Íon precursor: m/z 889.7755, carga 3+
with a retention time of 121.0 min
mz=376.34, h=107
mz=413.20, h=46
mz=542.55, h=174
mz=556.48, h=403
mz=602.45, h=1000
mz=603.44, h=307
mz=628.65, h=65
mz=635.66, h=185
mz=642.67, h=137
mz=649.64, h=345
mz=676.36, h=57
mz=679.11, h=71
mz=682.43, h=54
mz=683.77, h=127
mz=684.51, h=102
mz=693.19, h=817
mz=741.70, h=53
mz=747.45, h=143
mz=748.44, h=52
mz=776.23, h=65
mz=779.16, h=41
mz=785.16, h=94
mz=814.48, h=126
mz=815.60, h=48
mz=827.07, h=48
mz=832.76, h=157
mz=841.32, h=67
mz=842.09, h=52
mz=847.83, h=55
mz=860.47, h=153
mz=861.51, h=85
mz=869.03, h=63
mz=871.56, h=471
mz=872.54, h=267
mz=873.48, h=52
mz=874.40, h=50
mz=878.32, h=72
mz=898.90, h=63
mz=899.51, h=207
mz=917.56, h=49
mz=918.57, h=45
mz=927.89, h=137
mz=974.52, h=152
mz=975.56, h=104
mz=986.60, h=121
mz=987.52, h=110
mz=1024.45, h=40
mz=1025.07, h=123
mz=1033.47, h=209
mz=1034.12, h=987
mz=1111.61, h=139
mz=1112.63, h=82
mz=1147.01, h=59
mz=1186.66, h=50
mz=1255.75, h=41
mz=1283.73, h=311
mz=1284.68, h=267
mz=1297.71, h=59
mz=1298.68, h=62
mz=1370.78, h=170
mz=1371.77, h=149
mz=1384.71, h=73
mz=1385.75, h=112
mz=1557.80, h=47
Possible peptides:
1. [TMT6plex]-DEAMAIGGHWSPSLDGPDPEK[TMT6plex] (0.99)
Chemical formula: C111[13C]8H181N27[15N]2O38S | Error: -0.2 ppm | Explained intensity: 69% | Protein match: Cell division cycle and apoptosis regulator protein 1 (CCAR1, Q8IX12) | Taxon: Homo sapiens | Observed mass: 2666.305 Da
Peak labels: {"y1": 376.34, "b9^2+": 556.48, "y3": 602.45, "y3 M+1": 603.44, "y10^2+": 642.67, "b10^2+": 649.64, "b4": 676.36, "b11^2+": 693.19, "b12^2+": 741.70, "b5": 747.45, "b5 M+1": 748.44, "y12^2+": 779.16, "b13^2+": 785.16, "y5": 814.48, "y5 M+1": 815.60, "b14-H2O^2+": 832.76, "b6": 860.47, "b6 M+1": 861.51, "y6": 871.56, "y6 M+1": 872.54, "b15^2+": 898.90, "b7": 917.56, "b16^2+": 927.89, "b8": 974.52, "b8 M+1": 975.56, "y7": 986.60, "b18^2+": 1033.47, "b9": 1111.61, "b9 M+1": 1112.63, "y9": 1186.66, "y10": 1283.73, "y10 M+1": 1284.68, "b10": 1297.71, "y11": 1370.78, "y11 M+1": 1371.77, "b11": 1384.71}

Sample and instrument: The sample material stems from Homo sapiens. Recorded for this sample: run type: fraction series; strain: Jurkat; material: cells; health: T-cell acute lymphoblastic leukemia cell line; time: 4 hours; tmt channels: vehicle (DMSO) x3, ALV1 1 µM, ALV2 1 µM; fraction: 15. Proteolysis was carried out with trypsin. Instrument: Orbitrap Fusion Lumos (fragmentation by CID). MS2 resolution: low (0.5 m/z tolerance).